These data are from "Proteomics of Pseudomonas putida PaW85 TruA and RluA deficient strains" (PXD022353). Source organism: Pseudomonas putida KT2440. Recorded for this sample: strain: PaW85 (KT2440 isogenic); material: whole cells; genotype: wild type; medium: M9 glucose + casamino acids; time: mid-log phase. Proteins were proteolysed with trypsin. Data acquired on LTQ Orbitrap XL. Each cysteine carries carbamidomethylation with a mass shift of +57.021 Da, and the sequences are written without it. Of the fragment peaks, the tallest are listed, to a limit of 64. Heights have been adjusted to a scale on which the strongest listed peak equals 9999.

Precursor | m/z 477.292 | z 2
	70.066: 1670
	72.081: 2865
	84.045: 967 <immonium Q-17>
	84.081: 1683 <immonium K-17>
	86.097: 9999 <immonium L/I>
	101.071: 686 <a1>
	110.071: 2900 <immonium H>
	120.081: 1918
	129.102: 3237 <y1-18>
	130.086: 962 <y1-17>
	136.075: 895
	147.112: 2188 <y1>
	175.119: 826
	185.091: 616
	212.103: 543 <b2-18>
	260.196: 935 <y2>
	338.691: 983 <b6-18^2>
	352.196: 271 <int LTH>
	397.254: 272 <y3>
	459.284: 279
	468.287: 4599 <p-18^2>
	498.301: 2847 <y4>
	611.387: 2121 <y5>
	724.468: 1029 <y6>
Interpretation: QTLLTHLK
Conf.: very strong, 99%
Modified residues: none; Formula: C43H76N12O12; Calculated monoisotopic mass: 952.5706 Da; Intensity explained: 80%; Protein: Translation initiation factor IF-2 (infB, Q88DV7); Location: 44-51; Precursor neutral mass: 952.569 Da; Residues the ladder does not order: Q1-T2